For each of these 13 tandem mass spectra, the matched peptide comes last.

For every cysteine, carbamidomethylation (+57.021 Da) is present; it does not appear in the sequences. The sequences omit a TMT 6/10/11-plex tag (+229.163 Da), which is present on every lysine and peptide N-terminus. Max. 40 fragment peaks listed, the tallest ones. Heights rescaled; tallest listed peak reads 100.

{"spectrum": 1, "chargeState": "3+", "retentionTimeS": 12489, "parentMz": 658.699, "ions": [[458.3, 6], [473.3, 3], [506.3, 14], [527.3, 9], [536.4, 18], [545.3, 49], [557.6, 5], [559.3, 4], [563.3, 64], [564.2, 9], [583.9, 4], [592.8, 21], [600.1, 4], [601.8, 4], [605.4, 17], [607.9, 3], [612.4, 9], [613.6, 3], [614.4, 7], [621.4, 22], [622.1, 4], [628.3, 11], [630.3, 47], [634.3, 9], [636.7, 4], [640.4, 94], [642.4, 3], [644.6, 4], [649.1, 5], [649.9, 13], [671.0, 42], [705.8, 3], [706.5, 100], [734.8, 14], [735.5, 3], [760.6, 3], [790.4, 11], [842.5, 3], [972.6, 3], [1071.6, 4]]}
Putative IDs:
* NITDELGVLGVAGPYAR | high, 90%
Matched intensity: 62%
Ion assignments: 506.3 y_4, 563.3 y_5, 634.3 y_6, 790.4 y_8, 972.6 b_7, 1071.6 b_8, 536.4 b_8^2+, 592.8 b_9^2+, 621.4 b_10^2+, 671.0 b_11^2+, 706.5 b_12^2+, 734.8 b_13^2+, 545.3 y_5-H2O, 527.3 b_8-H2O^2+, 583.9 b_9-H2O^2+, 612.4 b_10-H2O^2+, 564.2 y_5 isotope

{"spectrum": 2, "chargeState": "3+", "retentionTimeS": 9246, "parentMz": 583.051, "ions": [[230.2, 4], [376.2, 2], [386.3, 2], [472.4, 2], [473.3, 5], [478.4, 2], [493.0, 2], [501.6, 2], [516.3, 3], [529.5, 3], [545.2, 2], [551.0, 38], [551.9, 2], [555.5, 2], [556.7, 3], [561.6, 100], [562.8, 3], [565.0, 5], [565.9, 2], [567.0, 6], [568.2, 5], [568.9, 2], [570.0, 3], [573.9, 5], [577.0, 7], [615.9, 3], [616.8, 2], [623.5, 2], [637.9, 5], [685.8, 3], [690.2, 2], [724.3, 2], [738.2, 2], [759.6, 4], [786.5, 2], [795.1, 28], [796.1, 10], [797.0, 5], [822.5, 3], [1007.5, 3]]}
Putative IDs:
* FTVLGGKLPK | high, 90%
Matched intensity: 6%
Ion assignments: 376.2 y_1, 473.3 y_2, 529.5 y_6^2+, 478.4 b_2, 637.9 b_8^2+

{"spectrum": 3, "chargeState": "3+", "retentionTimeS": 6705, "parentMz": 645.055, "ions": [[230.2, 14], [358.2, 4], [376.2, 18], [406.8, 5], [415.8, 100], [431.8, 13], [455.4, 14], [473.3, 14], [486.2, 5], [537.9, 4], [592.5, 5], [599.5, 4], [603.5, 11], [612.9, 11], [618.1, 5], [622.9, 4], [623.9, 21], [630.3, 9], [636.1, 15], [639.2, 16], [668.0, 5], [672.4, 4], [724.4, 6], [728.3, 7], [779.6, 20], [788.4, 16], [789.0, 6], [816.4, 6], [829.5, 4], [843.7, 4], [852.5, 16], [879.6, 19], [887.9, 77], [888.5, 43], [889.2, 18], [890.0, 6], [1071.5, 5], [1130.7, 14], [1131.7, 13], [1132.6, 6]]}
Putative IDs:
* QQLETLEKEK | very high, 99%
Matched intensity: 22%
Ion assignments: 376.2 y_1, 431.8 y_3^2+, 603.5 y_6^2+, 668.0 y_7^2+, 724.4 y_8^2+, 788.4 y_9^2+, 486.2 b_2, 599.5 b_3, 728.3 b_4, 829.5 b_5, 1071.5 b_7, 779.6 b_9^2+ or y_9-H2O^2+, 639.2 precursor-H2O^3+

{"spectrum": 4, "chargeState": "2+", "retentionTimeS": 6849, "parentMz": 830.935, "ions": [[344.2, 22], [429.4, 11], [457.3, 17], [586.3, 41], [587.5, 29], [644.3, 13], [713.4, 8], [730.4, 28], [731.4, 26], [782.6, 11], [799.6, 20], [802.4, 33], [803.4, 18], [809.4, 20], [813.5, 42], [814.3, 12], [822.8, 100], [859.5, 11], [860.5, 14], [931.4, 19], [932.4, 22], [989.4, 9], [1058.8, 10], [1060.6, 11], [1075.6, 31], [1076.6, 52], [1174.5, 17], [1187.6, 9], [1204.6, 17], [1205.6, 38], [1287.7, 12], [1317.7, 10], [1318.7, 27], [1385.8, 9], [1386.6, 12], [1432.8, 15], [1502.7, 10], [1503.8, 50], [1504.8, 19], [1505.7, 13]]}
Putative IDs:
* NIESEEQNLVTR | very high, 99%
Matched intensity: 43%
Ion assignments: 730.4 y_6, 859.5 y_7, 1075.6 y_9, 1204.6 y_10, 1317.7 y_11, 344.2 b_1, 457.3 b_2, 586.3 b_3, 802.4 b_5, 931.4 b_6, 1385.8 b_10, 713.4 y_6-NH3, 1187.6 y_10-NH3, 429.4 a_2, 822.8 precursor-NH3^2+, 803.4 b_5 isotope

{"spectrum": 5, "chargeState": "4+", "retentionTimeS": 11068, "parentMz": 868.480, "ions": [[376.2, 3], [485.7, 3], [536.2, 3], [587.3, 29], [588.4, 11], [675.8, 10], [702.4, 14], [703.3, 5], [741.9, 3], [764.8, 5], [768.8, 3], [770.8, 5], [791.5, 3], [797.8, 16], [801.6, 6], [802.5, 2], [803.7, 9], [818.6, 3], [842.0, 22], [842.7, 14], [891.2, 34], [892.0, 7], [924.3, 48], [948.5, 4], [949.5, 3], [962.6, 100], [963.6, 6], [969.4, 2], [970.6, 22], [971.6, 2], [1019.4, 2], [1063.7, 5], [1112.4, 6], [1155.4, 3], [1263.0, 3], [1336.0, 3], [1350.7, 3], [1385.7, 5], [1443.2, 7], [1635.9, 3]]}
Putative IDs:
* DKGTMLGKIEFEGQSVDFVDPNK | high, 90%
Matched intensity: 70%
Ion assignments: 376.2 y_1, 587.3 y_3, 801.6 y_5, 948.5 y_6, 1063.7 y_7, 803.7 b_16^3+, 842.0 b_17^3+, 891.2 b_18^3+, 962.6 b_20^3+, 702.4 y_4 or b_2, 797.8 b_16-H2O^3+ or b_16-NH3^3+, 924.3 y_21^3+ or b_19^3+, 588.4 y_3 isotope, 802.5 y_5 isotope, 949.5 y_6 isotope

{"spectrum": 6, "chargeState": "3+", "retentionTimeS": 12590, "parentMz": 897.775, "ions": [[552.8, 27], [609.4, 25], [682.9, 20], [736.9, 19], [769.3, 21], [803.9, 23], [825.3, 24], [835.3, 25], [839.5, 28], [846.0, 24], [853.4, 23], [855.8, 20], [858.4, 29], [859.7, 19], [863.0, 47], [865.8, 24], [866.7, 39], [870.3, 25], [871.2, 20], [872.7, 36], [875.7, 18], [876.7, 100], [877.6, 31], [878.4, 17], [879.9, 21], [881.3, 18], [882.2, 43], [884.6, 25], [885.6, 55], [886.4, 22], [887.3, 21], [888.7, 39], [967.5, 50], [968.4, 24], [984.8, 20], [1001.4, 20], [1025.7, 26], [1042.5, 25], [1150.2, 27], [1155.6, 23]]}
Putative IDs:
* YPSYVQHIM[Oxidation]GDIFSQGFGPFR | high, 90%
Matched intensity: 30%
Ion assignments: 1042.5 y_9, 1155.6 y_10, 863.0 y_15^2+, 1150.2 y_20^2+, 839.5 b_5, 967.5 b_6, 552.8 b_7^2+, 609.4 b_8^2+, 682.9 b_9^2+, 769.3 b_11^2+, 825.3 b_12^2+, 968.4 b_6 isotope

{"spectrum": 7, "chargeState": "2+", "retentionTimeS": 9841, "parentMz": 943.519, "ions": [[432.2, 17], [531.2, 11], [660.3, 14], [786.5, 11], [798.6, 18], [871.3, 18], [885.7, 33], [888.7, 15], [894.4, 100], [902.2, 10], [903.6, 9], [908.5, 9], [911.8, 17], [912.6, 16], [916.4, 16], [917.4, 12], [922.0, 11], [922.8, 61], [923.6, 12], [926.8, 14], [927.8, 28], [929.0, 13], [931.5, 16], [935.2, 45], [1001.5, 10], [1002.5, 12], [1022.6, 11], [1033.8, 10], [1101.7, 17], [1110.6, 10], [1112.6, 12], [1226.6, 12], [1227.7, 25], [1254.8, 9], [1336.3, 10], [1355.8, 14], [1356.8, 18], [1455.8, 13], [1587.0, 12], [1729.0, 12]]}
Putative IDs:
* AMVENGGLVTSNPLRV | high, 90%
Matched intensity: 23%
Ion assignments: 786.5 y_7, 885.7 y_8, 1112.6 y_11, 1226.6 y_12, 1355.8 y_13, 432.2 b_2, 531.2 b_3, 660.3 b_4, 888.7 b_7, 1001.5 b_8, 871.3 b_7-NH3

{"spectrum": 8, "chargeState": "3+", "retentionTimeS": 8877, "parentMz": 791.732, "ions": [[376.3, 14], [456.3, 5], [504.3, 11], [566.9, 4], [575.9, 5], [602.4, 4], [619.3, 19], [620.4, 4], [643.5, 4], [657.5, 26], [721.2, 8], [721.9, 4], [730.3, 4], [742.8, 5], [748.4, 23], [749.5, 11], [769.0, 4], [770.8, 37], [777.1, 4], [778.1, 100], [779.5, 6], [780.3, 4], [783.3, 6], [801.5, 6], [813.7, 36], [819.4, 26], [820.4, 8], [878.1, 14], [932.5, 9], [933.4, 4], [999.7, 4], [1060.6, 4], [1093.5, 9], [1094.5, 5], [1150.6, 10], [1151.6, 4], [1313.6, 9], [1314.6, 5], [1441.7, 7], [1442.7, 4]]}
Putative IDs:
* IICSCTEGYQLAEDQK | very high, 99%
Matched intensity: 85%
Ion assignments: 376.3 y_1, 504.3 y_2, 619.3 y_3, 748.4 y_4, 819.4 y_5, 932.5 y_6, 1060.6 y_7, 456.3 b_2, 1093.5 b_7, 1150.6 b_8, 575.9 b_8^2+, 1313.6 b_9, 657.5 b_9^2+, 1441.7 b_10, 721.2 b_10^2+, 778.1 b_11^2+, 813.7 b_12^2+, 878.1 b_13^2+, 999.7 b_15^2+, 602.4 y_3-NH3, 730.3 y_4-H2O, 801.5 y_5-H2O, 566.9 b_8-H2O^2+, 769.0 b_11-H2O^2+, 620.4 y_3 isotope, 749.5 y_4 isotope, 820.4 y_5 isotope, 933.4 y_6 isotope, 1094.5 b_7 isotope, 1151.6 b_8 isotope, 1314.6 b_9 isotope, 1442.7 b_10 isotope

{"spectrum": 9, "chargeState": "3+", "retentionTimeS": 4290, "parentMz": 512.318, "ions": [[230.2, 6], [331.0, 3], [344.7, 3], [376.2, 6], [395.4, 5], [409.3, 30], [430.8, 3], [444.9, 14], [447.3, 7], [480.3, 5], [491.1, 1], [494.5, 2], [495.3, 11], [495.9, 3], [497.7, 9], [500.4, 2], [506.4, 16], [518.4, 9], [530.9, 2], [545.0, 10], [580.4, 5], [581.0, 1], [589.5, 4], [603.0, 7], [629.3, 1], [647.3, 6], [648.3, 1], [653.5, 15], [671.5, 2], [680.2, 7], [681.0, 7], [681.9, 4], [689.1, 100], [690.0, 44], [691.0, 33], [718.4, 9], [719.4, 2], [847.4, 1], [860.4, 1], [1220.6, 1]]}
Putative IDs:
* TKEAEAAK | very high, 99%
Matched intensity: 32%
Ion assignments: 376.2 y_1, 447.3 y_2, 518.4 y_3, 647.3 y_4, 718.4 y_5, 847.4 y_6, 603.0 y_7^2+, 344.7 b_2^2+, 409.3 b_3^2+, 444.9 b_4^2+, 545.0 b_6^2+, 580.4 b_7^2+, 671.5 b_2-NH3, 506.4 precursor-H2O^3+, 648.3 y_4 isotope, 719.4 y_5 isotope

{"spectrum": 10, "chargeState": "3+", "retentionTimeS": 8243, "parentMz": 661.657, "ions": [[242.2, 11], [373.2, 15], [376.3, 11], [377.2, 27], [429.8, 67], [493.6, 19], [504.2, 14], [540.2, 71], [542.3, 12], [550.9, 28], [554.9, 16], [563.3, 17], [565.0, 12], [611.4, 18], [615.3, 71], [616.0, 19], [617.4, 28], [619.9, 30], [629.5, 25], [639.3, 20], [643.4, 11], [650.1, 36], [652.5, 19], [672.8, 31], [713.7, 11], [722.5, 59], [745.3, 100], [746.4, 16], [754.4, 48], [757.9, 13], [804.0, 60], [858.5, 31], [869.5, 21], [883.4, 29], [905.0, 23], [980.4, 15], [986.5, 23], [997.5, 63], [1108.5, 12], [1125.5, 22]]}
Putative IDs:
* CGGLQLQNEDVYMAR | very high, 99%
Matched intensity: 81%
Ion assignments: 377.2 y_3, 540.2 y_4, 639.3 y_5, 754.4 y_6, 883.4 y_7, 997.5 y_8, 1125.5 y_9, 563.3 y_9^2+, 619.9 y_10^2+, 504.2 b_3, 617.4 b_4, 745.3 b_5, 373.2 b_5^2+, 858.5 b_6, 429.8 b_6^2+, 986.5 b_7, 493.6 b_7^2+, 550.9 b_8^2+, 615.3 b_9^2+, 672.8 b_10^2+, 722.5 b_11^2+, 804.0 b_12^2+, 869.5 b_13^2+, 905.0 b_14^2+, 980.4 y_8-NH3, 746.4 b_5 isotope

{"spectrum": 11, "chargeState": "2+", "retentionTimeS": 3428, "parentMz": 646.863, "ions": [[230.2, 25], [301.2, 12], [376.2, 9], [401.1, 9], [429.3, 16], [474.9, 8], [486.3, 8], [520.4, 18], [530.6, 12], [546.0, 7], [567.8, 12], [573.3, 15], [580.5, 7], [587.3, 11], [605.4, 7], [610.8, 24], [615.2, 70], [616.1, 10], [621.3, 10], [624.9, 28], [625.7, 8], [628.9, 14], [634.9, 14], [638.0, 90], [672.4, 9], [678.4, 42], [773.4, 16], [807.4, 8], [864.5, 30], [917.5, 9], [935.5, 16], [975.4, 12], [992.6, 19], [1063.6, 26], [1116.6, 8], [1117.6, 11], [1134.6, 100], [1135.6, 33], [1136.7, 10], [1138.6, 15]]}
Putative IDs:
* AQGEGTGSK | very high, 99%
Matched intensity: 50%
Ion assignments: 376.2 y_1, 520.4 y_3, 621.3 y_4, 678.4 y_5, 807.4 y_6, 864.5 y_7, 992.6 y_8, 301.2 b_1, 429.3 b_2, 486.3 b_3, 615.2 b_4, 672.4 b_5, 773.4 b_6, 917.5 b_8, 975.4 y_8-NH3, 401.1 a_2, 587.3 a_4, 638.0 precursor-H2O^2+, 616.1 b_4 isotope

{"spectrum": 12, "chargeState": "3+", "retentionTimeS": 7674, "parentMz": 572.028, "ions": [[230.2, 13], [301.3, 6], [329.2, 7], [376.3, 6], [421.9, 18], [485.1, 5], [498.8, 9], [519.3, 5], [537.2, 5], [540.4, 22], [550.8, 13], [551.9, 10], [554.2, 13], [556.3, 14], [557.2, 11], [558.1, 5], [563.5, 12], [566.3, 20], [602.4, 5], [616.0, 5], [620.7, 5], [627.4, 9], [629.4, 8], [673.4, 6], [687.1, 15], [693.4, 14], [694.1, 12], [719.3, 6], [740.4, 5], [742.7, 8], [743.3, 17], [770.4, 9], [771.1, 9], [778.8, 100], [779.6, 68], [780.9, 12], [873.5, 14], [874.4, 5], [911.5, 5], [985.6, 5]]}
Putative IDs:
* VQVALGNIASKR | very high, 99%
Matched intensity: 20%
Ion assignments: 629.4 y_10^2+, 693.4 y_11^2+, 329.2 b_1, 556.3 b_3, 627.4 b_4, 740.4 b_5, 911.5 b_7, 770.4 b_11^2+, 602.4 y_3-NH3, 673.4 y_4-NH3, 301.3 a_1, 566.3 precursor-H2O^3+

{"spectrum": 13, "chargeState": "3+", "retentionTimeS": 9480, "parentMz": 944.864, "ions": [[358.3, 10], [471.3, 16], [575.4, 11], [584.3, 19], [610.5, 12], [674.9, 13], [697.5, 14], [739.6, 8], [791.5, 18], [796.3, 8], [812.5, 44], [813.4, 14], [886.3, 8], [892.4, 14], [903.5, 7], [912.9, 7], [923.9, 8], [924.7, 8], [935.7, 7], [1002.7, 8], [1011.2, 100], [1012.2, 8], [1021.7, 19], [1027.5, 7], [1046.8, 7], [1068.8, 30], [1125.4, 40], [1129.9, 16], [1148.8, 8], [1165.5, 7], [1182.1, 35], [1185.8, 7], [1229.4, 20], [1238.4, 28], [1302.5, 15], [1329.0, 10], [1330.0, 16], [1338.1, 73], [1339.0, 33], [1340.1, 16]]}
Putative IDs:
* QLLLDSQSQLEEAKSEAQK | very high, 99%
Matched intensity: 67%
Ion assignments: 575.4 y_3, 791.5 y_5, 1148.8 y_6, 610.5 y_7^2+, 674.9 y_8^2+, 739.6 y_9^2+, 796.3 y_10^2+, 903.5 y_12^2+, 1011.2 y_14^2+, 1068.8 y_15^2+, 1125.4 y_16^2+, 1182.1 y_17^2+, 1238.4 y_18^2+, 471.3 b_2, 584.3 b_3, 697.5 b_4, 812.5 b_5, 1027.5 b_7, 1021.7 b_14^2+, 1129.9 b_16^2+, 1165.5 b_17^2+, 358.3 b_1 or y_1-H2O, 1229.4 b_18^2+ or y_18-H2O^2+, 813.4 b_5 isotope

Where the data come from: The sample comes from Rattus norvegicus. Recorded for this sample: strain: Han Wistar (RjHan:WI); time: 12 weeks on diet; diet: CDAA and CSAA animals mixed in one TMT plex. The peptides result from digestion with trypsin. For these measurements the instrument was Orbitrap Fusion Lumos and fragmentation was done by CID. Fragment masses are of low resolution, good to about 0.5 m/z.